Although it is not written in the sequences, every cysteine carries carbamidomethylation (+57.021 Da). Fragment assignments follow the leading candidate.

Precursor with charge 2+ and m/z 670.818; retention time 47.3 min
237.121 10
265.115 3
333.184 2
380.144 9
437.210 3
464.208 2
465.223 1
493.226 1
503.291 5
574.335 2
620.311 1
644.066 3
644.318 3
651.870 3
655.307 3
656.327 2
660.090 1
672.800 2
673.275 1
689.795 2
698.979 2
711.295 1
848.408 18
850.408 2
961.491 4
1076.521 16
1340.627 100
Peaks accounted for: 333.184: y3; 503.291: y5; 574.335: y6; 848.408: y8; 961.491: y9; 1076.521: y10; 265.115: b2; 380.144: b3; 493.226: b4; 237.121: a2; 1340.627: parent
What it could be:
#1 TYDICNAGLASR [99%]
PTMs: only the fixed ones; Elemental formula: C55H89N17O20S; Cleavages seen: 6 of 11; Taxon: Cuniculiplasma divulgatum; Order not shown by the fragments: T1-Y2, C5-N6, G8-L9, A10-R12

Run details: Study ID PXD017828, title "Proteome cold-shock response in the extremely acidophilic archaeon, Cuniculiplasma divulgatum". Sample source (organism): Cuniculiplasma divulgatum. Recorded for this sample: strain: S5 (JCM 30642T); material: cells; medium: modified DSMZ medium 88. The digest was prepared with trypsin.